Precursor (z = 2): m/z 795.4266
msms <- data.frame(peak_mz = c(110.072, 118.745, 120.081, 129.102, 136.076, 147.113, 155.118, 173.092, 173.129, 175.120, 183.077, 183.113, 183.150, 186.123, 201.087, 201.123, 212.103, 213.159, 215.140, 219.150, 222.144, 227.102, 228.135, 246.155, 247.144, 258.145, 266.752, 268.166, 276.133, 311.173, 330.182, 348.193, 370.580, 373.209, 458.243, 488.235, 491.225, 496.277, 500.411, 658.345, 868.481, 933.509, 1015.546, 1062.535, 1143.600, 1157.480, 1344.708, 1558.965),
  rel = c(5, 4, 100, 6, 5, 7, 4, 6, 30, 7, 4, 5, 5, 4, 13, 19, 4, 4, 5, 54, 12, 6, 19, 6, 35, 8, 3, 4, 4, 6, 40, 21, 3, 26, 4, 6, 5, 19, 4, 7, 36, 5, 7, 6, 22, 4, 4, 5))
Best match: FVTVGAFPIGIDPEK
Estimated probability: 90%
Theoretical neutral mass: 1588.8501 Da; Error: -7.2 ppm; Share of listed intensity explained: 78%; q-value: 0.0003; From protein: Trehalose-6-phosphate synthase (SMACR_06043, A0A8S8ZHB7); Position in protein: 242-256; Taxon: Sordaria macrospora; Residues whose order the peaks leave open: F1-V2, G5-A6, P8-I9, G10-I11, P13-E14
Annotated peaks: 120.081 -> imm. F, 219.150 -> a2, 330.182 -> b3-H2O, 868.481 -> y8, 247.144 -> b2, 173.129 -> int. VT-CO, 373.209 -> y3, 1143.600 -> y11, 348.193 -> b3, 496.277 -> int. PIGID, 201.123 -> int. VT, 228.135 -> int. VGA, 258.145 -> y2-H2O, 147.113 -> y1, 1015.546 -> y9, 658.345 -> y6, 488.235 -> y4, 227.102 -> int. PE, 129.102 -> y1-H2O, 183.113 -> int. VT-H2O, 268.166 -> int. PIG, 276.133 -> int. GAF

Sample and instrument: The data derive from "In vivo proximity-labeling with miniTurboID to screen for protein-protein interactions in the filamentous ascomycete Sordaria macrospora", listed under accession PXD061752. The biological source of the sample is Sordaria macrospora. Sample conditions: material: mycelium, biotin affinity-enriched proteins; medium: Biomalt maize medium. Digestion protease: trypsin. Instrument used: Q Exactive HF. Charge deconvolution was applied to those fragments whose charge was readable.